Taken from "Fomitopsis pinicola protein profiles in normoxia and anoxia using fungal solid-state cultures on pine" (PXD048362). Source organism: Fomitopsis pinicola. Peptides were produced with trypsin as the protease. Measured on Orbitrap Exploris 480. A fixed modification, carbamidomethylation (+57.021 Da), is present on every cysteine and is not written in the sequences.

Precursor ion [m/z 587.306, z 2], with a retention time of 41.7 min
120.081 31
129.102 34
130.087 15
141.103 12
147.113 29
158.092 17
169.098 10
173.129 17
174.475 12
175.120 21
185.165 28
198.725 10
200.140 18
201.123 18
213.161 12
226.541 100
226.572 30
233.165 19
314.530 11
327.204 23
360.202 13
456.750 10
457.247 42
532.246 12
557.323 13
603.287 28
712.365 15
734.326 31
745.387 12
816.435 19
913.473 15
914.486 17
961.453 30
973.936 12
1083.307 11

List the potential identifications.
IVNLMAGDANR
Confidence: 0.99

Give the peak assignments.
[(734.33, "y7"), (961.45, "y9"), (603.29, "y6"), (185.17, "a2"), (327.20, "b3"), (175.12, "y1"), (158.09, "y1-NH3"), (360.20, "y3"), (532.25, "y5"), (213.16, "b2")]

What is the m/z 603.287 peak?
Peak m/z 603.287 -> y6: the last 6 residues (AGDANR), charge 1+.

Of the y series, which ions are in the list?
y1, y3, y5, y6, y7 and y9.

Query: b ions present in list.
b2 and b3.